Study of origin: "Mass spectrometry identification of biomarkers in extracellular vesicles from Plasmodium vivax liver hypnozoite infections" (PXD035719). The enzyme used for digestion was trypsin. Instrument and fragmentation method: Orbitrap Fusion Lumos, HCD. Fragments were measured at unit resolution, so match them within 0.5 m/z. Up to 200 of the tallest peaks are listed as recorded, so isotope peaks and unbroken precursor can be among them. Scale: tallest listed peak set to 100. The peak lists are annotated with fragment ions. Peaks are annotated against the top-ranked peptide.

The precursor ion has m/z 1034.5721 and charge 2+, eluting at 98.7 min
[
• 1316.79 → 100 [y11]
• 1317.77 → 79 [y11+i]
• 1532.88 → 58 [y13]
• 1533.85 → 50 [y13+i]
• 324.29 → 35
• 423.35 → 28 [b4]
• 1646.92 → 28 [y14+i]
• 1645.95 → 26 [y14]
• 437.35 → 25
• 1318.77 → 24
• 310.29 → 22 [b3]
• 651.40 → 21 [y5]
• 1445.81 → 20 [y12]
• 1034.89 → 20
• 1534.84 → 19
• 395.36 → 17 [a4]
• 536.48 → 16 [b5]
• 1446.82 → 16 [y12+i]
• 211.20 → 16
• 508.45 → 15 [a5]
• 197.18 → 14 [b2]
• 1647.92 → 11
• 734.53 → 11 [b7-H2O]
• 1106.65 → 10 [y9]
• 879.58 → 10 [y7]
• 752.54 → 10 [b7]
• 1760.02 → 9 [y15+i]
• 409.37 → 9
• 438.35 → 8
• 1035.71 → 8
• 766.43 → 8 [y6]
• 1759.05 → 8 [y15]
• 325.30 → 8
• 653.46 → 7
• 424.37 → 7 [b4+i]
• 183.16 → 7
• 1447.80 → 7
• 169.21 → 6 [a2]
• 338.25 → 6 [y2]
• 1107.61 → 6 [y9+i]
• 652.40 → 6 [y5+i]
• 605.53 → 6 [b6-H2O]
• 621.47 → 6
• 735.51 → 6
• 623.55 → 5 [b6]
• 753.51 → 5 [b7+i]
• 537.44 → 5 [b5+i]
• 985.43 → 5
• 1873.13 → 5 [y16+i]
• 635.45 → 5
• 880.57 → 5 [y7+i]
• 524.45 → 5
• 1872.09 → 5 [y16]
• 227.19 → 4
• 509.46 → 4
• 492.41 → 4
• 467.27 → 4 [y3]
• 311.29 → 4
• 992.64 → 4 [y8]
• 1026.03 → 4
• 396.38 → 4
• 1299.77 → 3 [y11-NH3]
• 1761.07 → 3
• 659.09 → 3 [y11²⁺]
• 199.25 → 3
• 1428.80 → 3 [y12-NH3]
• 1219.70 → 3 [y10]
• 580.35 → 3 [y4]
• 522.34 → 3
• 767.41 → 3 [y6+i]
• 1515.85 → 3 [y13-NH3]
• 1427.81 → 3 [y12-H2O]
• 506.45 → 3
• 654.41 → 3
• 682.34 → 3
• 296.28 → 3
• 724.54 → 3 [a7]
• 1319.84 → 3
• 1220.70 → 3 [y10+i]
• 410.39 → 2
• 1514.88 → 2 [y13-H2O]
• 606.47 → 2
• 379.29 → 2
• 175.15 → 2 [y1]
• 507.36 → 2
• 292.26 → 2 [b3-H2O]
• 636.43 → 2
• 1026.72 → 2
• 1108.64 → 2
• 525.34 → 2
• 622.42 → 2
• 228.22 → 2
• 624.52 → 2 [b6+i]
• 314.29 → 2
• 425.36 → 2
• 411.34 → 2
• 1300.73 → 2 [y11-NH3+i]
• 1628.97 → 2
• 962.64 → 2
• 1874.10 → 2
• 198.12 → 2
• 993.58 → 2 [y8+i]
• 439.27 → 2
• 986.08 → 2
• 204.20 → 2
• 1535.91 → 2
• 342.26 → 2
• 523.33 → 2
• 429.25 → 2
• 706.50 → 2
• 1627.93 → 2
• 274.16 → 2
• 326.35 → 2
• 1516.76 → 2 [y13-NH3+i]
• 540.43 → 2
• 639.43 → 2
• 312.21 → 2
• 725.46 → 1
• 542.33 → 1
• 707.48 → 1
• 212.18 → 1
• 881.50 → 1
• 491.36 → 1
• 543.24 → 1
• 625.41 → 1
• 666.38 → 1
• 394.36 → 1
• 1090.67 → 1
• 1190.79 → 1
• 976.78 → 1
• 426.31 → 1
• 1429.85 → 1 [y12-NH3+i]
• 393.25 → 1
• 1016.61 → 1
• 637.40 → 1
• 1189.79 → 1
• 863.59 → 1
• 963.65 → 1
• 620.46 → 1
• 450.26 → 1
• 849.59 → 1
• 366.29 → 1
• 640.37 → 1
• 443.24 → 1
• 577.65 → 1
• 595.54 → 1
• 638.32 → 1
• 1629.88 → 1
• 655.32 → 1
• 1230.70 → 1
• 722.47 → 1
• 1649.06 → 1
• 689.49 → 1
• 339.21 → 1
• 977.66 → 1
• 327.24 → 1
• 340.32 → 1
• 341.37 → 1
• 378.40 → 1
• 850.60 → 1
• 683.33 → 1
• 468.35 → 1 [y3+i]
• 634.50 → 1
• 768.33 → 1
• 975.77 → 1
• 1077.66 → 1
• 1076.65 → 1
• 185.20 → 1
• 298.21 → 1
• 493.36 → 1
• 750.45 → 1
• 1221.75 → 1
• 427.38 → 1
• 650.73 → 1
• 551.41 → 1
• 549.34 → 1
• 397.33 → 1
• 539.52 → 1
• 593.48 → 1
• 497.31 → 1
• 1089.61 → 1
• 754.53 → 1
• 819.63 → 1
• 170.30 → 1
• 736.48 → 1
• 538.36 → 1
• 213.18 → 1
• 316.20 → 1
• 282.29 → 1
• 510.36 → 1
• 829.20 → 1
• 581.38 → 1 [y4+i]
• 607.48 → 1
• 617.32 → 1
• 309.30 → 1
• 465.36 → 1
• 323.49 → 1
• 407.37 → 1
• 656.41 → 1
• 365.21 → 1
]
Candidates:
  VPLLLSEPINIIDALEM[+31.9898]R (strong)
Mods: dioxidation on M17 | Calculated mass: 2067.1286 Da | Mass error: +0.5 ppm | Share of listed intensity explained: 62% | Bonds covered: 16 of 17 | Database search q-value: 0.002 | Residues whose order the peaks leave open: V1-P2